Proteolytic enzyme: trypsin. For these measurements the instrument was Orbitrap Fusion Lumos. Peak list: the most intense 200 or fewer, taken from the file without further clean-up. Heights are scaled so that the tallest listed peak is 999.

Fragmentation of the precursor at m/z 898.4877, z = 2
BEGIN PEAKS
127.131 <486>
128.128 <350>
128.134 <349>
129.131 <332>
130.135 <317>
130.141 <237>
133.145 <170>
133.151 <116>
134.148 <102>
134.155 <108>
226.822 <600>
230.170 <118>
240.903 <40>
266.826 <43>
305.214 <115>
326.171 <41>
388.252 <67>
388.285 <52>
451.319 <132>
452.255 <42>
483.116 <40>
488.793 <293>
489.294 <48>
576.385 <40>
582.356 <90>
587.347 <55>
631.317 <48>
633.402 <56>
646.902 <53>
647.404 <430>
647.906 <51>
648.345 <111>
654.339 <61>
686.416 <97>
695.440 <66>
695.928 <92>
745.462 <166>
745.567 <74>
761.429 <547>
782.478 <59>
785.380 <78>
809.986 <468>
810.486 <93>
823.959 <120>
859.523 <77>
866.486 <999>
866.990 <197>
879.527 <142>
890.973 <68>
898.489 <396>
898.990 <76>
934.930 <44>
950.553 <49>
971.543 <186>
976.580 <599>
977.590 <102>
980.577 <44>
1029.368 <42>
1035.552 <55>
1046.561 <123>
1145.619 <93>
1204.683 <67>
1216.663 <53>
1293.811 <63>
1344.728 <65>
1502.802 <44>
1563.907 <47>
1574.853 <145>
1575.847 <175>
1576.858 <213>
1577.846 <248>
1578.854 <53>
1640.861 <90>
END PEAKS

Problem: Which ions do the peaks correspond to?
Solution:
mz,ion
648.345,y5
761.429,y6 +L
1046.561,y9 +GLD
1145.619,y10 +V
1216.663,y11 +A
1344.728,y12 +Q
452.255,b1 +(tmtpro)-M(ox)
1035.552,b7
631.317,y5-NH3
971.543,y8-H2O
587.347,b3-CH4SO
686.416,b4-CH4SO
1502.802,b11-H2O
866.486,precursor-CH4SO++
898.489,precursor++
305.214,whole tag
127.131,reporter
128.128,reporter
128.134,reporter
129.131,reporter
130.135,reporter
130.141,reporter
133.145,reporter
133.151,reporter
134.148,reporter
134.155,reporter
866.990,precursor-CH4SO++ iso1
898.990,precursor++ iso1

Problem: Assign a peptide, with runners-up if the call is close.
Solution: (tmtpro)-M(ox)QAVGLDLPFQTR - 99%
Probable co-eluting peptide: (tmtpro)-TLVK(tmtpro)ENPVEVPPSLMK(tmtpro)/3 at m/z 898.54, with y1 451.319, y2 582.356, y3 695.440, y4 782.478, y5 879.527, y6 976.580, y8 1204.683